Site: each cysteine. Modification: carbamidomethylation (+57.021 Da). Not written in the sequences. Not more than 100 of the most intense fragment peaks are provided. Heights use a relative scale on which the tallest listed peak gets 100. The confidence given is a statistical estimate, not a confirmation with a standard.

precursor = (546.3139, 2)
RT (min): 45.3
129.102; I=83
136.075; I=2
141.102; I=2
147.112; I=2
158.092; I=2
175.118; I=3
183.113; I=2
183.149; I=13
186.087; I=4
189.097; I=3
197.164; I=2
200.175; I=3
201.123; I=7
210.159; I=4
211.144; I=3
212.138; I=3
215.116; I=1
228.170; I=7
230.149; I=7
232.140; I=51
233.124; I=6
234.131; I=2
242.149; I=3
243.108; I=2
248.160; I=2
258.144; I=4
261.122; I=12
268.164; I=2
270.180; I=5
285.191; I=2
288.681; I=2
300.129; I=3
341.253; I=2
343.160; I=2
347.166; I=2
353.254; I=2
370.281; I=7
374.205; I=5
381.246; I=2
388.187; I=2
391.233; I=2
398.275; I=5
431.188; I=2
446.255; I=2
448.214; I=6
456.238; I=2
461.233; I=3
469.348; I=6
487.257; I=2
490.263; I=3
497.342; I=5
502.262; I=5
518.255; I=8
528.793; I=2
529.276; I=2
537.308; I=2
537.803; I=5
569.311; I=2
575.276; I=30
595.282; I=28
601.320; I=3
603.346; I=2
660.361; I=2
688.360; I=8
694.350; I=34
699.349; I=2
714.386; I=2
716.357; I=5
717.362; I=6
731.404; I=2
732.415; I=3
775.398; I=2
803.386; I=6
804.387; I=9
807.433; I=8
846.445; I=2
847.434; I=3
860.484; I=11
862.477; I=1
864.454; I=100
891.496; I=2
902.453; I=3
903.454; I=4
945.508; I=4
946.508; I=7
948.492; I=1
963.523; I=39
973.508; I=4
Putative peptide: KVGIVFTDGR (confident)
Modified residues: none
Formula: C49H82N14O14
Calculated monoisotopic mass: 1090.6135 Da
Precursor mass error: -0.2 ppm
Bond coverage: 9 of 9
Source protein: Matrilin-1 (MATN1, P21941)
Protein positions: 378-387
Species: Homo sapiens
Peak assignments: y(8) at 864.454, y(2) at 232.140, y(9) at 963.523, y(6) at 694.350, y(5) at 595.282, b(8) at 860.484, y(7) at 807.433, b(2) at 228.170, a(4) at 370.281, a(5) at 469.348, y(4) at 448.214, b(5) at 497.342, b(4) at 398.275, internal-VGI at 270.180, p-NH3^2 at 537.803, b(2)-H2O at 210.159, y(9)-H2O at 945.508, b(2)-NH3 at 211.144, a(2) at 200.175, y(1) at 175.118, y(8)-NH3 at 847.434, y(1)-NH3 at 158.092, b(3) at 285.191, y(3) at 347.166, p-H2O^2 at 537.308, b(4)-NH3 at 381.246, b(3)-NH3 at 268.164, y(4)-NH3 at 431.188, y(8)-H2O at 846.445, y(2)-NH3 at 215.116

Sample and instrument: Sample organism: Homo sapiens. The data were collected using HCD fragmentation.